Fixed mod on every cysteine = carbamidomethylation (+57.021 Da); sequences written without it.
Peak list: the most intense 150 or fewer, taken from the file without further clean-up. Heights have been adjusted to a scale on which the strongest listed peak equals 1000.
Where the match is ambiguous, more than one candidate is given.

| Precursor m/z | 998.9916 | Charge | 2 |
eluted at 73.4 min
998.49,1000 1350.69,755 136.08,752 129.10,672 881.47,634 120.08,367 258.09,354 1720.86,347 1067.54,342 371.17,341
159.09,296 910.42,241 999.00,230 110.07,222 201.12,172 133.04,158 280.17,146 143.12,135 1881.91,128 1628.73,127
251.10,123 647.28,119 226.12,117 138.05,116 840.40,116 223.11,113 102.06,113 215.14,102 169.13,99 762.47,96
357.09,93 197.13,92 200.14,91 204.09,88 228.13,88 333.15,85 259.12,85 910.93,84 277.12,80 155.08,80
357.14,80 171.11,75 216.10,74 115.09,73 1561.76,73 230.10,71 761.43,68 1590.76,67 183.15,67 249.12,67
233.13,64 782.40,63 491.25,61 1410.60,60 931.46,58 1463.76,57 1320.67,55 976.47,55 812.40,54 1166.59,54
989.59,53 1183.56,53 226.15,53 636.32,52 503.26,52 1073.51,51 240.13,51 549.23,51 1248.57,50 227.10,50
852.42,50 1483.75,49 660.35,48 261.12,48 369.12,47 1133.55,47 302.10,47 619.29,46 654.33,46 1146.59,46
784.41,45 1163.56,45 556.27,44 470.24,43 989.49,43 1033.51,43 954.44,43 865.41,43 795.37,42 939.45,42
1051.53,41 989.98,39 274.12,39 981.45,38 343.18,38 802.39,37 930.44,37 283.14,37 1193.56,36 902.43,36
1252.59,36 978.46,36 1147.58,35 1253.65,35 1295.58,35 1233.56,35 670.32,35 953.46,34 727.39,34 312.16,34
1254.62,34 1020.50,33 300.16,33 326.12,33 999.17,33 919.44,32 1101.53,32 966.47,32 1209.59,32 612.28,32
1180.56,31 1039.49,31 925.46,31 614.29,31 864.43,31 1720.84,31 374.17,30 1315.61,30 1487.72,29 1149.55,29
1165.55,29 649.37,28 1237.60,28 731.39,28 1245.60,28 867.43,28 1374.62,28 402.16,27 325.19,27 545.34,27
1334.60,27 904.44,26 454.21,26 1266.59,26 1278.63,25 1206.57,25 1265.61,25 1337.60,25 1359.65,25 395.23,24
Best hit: FEPCLPSVWPGPCRPVV (prob. 0.95)
Modifications: only the fixed ones | Precursor error: -0.6 ppm | Explained intensity: 30% | Backbone bonds with an ion: 10 of 16 | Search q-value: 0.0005 | From protein: Small proline-rich protein 2A1 (Sprr2a1, Q9CQK8) | Location: 42-58 | Protein's organism: Mus musculus | Precursor neutral mass: 1995.969 Da | Residues whose order the peaks leave open: S7-V8, P12-V17
Annotated peaks:
727.39: y6
784.41: y7
881.47: y8
1067.54: y9
1253.65: y11
1350.69: y12
1463.76: y13
812.40: y14²⁺
1720.86: y15
925.46: y16²⁺
277.12: b2
374.17: b3
647.28: b5
930.44: b8
864.43: y8-NH3
852.42: y15-NH3²⁺
1252.59: b11-H2O
249.12: a2
619.29: a5
989.98: precursor-H2O²⁺
371.17: int. PCL
654.33: int. PCLPSV
102.06: immonium E
120.08: immonium F
133.04: immonium C(cam)
159.09: immonium W

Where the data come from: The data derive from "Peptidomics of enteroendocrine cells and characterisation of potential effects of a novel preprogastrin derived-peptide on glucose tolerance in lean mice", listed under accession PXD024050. The sample comes from Mus musculus. The peptides were not produced by a protease digestion step. Which instrument? Q Exactive.